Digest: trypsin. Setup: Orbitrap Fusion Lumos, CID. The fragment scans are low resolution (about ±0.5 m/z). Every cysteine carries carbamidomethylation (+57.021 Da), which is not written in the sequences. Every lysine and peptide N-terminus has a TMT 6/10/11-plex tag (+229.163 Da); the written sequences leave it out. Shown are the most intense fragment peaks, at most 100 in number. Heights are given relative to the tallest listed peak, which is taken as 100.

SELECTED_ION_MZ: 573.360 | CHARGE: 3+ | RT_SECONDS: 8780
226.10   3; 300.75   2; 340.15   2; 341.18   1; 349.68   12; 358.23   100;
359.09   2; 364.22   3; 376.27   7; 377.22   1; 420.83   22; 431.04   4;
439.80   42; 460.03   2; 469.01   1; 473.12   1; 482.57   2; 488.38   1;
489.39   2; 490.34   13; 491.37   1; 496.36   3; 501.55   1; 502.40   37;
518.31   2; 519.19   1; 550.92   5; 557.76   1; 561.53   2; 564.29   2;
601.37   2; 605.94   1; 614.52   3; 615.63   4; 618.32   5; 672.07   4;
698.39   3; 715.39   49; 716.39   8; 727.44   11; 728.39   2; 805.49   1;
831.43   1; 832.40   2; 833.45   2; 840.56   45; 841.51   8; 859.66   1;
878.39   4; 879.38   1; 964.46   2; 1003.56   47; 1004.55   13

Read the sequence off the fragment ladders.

The precursor ion at m/z 573.360 carries charge 3+, so its neutral mass is 1717.058 Da.

y series from the C-terminal end, starting value H2O + H+ (19.018):
y1 376.27: +357.25 = K(+229.16)
y2 490.34: +114.07 = N
y3 618.32: +127.98 = Q
y4 715.39: +97.07 = P
y5 878.39: +163.00 = Y
From the last y ion to the intact peptide (MH+): 839.68 = an unresolved gap

b-ion ladder, read starting at the N-terminus, from a single proton (1.007):
b? 614.52: +613.51 = an unresolved gap
b? 727.44: +112.92 = L/I
b? 840.56: +113.12 = L/I
b? 1003.56: +163.00 = Y

What the steps support is [gap 613.51]LLYPQNK; they leave the rest open. L = Leu or Ile.

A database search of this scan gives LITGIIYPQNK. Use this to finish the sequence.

613.51: (+229.16)-LITG, 613.400 by calculation
Calculated mass 1717.054 Da; observed 1717.058 Da.

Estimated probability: 99%
Ions assigned:
376.27	y1 +K
490.34	y2 +N
618.32	y3 +Q
715.39	y4 +P
878.39	y5 +Y
439.80	y5^2+
496.36	y6^2+ +I
614.52	b4
727.44	b5 +I
364.22	b5^2+
840.56	b6 +I
420.83	b6^2+
1003.56	b7 +Y
502.40	b7^2+
550.92	b8^2+ +P
672.07	b10^2+ +QN
601.37	y3-NH3
698.39	y4-NH3
358.23	y1-H2O or y4^2+
377.22	y1 13C
491.37	y2 13C
716.39	y4 13C
728.39	b5 13C
841.51	b6 13C
879.38	y5 13C
1004.55	b7 13C